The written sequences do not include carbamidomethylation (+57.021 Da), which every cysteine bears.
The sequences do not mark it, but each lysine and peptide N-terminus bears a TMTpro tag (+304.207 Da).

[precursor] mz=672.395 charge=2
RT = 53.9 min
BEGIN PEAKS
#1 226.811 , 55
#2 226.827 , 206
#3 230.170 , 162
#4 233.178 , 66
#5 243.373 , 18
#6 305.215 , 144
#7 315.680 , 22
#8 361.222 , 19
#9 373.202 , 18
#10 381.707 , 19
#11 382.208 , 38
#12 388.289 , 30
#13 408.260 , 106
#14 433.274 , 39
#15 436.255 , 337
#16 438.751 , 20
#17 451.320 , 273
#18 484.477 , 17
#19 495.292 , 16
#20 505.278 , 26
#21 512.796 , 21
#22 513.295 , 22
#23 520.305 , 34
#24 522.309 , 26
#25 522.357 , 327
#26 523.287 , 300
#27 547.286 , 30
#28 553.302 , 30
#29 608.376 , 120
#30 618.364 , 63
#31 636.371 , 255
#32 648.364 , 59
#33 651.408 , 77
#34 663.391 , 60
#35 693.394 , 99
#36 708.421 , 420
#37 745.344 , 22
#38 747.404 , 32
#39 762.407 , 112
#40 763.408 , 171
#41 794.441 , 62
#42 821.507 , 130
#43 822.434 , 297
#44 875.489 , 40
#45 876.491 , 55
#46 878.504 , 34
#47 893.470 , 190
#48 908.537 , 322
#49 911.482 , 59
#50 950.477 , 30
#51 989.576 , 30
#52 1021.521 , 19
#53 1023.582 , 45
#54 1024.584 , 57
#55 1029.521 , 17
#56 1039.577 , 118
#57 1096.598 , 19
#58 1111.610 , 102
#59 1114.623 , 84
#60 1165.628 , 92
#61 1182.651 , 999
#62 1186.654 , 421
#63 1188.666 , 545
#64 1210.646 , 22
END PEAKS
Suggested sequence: MSIGEAK [99%]
Mods: only the fixed ones
Chemical formula: C46[13C]14H104N10[15N]4O17S
Share of listed intensity explained: 46%
Bond coverage: 6 of 6
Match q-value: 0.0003
Fragment annotation: tag ion at 305.215 | a1 at 408.260 | b1 at 436.255 | y1 at 451.320 | a2 at 495.292 | b2-H2O at 505.278 | y2 at 522.357 | b2 at 523.287 | a3 at 608.376 | b3-H2O at 618.364 | b3 at 636.371 | p-H2O++ at 663.391 | b4 at 693.394 | y4 at 708.421 | a5 at 794.441 | y5 at 821.507 | b5 at 822.434 | b6 at 893.470 | y6 at 908.537

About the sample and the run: The digest was prepared with trypsin. Instrument used: Orbitrap Fusion Lumos.